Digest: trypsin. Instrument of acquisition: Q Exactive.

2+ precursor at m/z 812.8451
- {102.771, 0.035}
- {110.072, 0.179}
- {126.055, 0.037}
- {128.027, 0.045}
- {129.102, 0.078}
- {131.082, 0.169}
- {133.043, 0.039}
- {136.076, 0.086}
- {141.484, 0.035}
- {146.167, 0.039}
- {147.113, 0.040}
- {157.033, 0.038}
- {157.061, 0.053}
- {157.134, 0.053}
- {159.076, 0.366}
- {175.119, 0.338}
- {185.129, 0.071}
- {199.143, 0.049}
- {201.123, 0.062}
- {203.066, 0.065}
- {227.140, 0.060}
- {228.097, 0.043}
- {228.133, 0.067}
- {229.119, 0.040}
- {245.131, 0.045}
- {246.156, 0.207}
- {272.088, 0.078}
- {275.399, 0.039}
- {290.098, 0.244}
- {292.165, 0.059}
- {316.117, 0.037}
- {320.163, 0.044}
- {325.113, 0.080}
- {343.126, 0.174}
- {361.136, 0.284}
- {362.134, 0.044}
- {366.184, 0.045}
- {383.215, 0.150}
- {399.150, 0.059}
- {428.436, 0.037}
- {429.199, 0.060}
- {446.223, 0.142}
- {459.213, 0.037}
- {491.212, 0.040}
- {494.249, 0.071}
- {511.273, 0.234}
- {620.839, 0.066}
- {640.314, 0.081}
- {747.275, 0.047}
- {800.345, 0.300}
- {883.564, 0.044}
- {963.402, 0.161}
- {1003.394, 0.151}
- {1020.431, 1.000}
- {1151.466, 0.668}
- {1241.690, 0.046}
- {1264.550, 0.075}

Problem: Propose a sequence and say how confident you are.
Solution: ASSDLMGYC[Carbamidomethyl]EQHAR
ID confidence: very high, 99%

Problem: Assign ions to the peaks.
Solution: y8 at 1020.431, y9 at 1151.466, b2 at 159.076, y1 at 175.119, y6 at 800.345, b4 at 361.136, internal-SSD at 290.098, y4 at 511.273, y2 at 246.156, immonium H at 110.072, b4-18 at 343.126, a2 at 131.082, y7 at 963.402, y8-17 at 1003.394, y3 at 383.215, immonium Y at 136.076, y5 at 640.314, internal-SSD-18 at 272.088, y10 at 1264.550, y4-17 at 494.249, internal-SD at 203.066, internal-DL-28 at 201.123, internal-LM at 245.131, y3-17 at 366.184, b3-18 at 228.097, internal-DL at 229.119, immonium C(cam) at 133.043

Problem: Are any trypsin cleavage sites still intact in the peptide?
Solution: None present.

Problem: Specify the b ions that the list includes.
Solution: b2 and b4.

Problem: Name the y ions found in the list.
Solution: y1, y2, y3, y4, y5, y6, y7, y8, y9 and y10.

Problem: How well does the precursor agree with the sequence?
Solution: The expected m/z is 812.8458, making the error -0.8 ppm.